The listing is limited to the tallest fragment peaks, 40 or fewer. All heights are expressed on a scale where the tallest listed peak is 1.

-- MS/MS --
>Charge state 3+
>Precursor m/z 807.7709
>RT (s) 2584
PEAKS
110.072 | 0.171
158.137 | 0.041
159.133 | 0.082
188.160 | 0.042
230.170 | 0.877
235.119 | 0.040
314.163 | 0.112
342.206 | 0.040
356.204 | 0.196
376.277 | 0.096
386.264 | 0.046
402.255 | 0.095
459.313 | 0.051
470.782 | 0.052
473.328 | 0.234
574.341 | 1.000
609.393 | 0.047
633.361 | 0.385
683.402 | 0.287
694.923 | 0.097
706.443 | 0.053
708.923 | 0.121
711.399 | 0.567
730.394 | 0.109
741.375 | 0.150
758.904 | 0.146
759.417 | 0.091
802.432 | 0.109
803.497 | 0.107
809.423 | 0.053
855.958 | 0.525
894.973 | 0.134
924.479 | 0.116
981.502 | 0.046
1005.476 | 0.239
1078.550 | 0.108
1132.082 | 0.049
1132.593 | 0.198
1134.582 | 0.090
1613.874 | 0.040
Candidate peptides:
#1 K[TMT6plex]TDHPPGPK[TMT6plex]PC[Carbamidomethyl]DC[Carbamidomethyl]PK[TMT6plex] (0.90)
#2 [TMT6plex]-KTDHPPGPK[TMT6plex]PC[Carbamidomethyl]DC[Carbamidomethyl]PK[TMT6plex] (0.05)
The fragments leave the site open.
Monoisotopic mass: 2420.2913 Da | Precursor mass error: -0.2 ppm | Matched intensity: 78% | Bonds covered: 9 of 14 | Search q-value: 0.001 | Observed mass: 2420.291 Da | Order taken from the database: K1-T2, P8-K9, P10-D12
Peak assignments (best match): immonium H = 110.072 | whole tag = 230.170 | int(HP) = 235.119 | b4^2 = 356.204 | y1 = 376.277 | b2 = 459.313 | y2 = 473.328 | b3 = 574.341 | int(PGPK[TMT6plex]) = 609.393 | y3 = 633.361 | a4 = 683.402 | int(PPGPK[TMT6plex]) = 706.443 | b9^2 = 708.923 | b4 = 711.399 | y8^2 = 730.394 | y9^2 = 758.904 | int(PPGPK[TMT6plex]P) = 803.497 | y11^2 = 855.958 | b12^2 = 894.973 | y12^2 = 924.479 | y6 = 1005.476

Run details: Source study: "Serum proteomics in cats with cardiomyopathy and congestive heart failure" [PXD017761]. The sample derives from Felis catus. The sample: material: serum. Proteins were digested with trypsin. Recorded on Q Exactive.